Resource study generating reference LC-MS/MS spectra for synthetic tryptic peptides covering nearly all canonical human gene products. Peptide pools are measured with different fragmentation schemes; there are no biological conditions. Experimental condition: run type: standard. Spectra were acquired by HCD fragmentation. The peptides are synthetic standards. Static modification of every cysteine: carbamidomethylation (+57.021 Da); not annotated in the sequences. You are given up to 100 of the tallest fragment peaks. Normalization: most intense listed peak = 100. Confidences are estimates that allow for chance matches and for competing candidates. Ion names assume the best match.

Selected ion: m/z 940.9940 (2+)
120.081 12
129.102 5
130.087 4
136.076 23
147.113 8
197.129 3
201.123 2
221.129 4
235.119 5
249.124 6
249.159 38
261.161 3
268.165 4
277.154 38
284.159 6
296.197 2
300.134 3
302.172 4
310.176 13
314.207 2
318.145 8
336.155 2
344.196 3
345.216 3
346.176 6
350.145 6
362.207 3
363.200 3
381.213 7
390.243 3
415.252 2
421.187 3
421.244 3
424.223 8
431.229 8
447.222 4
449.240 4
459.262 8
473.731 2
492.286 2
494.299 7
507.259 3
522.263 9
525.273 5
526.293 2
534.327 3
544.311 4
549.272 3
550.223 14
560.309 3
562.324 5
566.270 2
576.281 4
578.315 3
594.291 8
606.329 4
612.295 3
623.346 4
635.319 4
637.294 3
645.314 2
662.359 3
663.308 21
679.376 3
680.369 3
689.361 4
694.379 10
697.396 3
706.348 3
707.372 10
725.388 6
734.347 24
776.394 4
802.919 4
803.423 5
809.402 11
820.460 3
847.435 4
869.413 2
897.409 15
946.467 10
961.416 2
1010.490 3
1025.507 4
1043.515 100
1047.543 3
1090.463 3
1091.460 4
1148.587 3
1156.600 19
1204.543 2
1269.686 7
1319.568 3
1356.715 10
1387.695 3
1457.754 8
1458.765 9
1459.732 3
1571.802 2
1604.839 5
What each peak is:
mz,ion
147.113,y1 +K
310.176,y2 +Y
381.213,y3 +A
494.299,y4 +L
623.346,y5 +E
694.379,y6 +A
809.402,y7 +D
946.467,y8 +H
473.731,y8²⁺
1043.515,y9 +P
522.263,y9²⁺
1156.600,y10 +L
1269.686,y11 +L
1356.715,y12 +S
1457.754,y13 +T
1604.839,y14 +F
802.919,y14²⁺
277.154,b2 +YL
424.223,b3 +F
525.273,b4 +T
612.295,b5 +S
725.388,b6 +L
1387.695,b12
1571.802,b14 +LA
129.102,y1-H2O
130.087,y1-NH3
1025.507,y9-H2O
507.259,b4-H2O
594.291,b5-H2O
707.372,b6-H2O
820.460,b7-H2O
249.159,a2
697.396,a6
201.123,SL internal
221.129,FT-CO internal
235.119,PH internal
249.124,FT internal
261.161,LF internal
284.159,TSL-H2O internal
296.197,SLL-H2O internal
302.172,TSL internal
314.207,SLL internal
318.145,FTS-H2O internal
336.155,FTS internal
344.196,LFT-H2O internal
350.145,PHD internal
362.207,LFT internal
449.240,LFTS internal
550.223,PHDAE internal
663.308,PHDAEL internal
120.081,immonium F
136.076,immonium Y
803.423,y14²⁺ M+1
1458.765,y13 M+1
Candidate: YLFTSLLPHDAELAYK
Confidence: 99%
Molecular formula: C90H133N19O25; Calculated mass: 1879.9720 Da; Observed mass: 1879.973 Da; Order not shown by the fragments: Y1-L2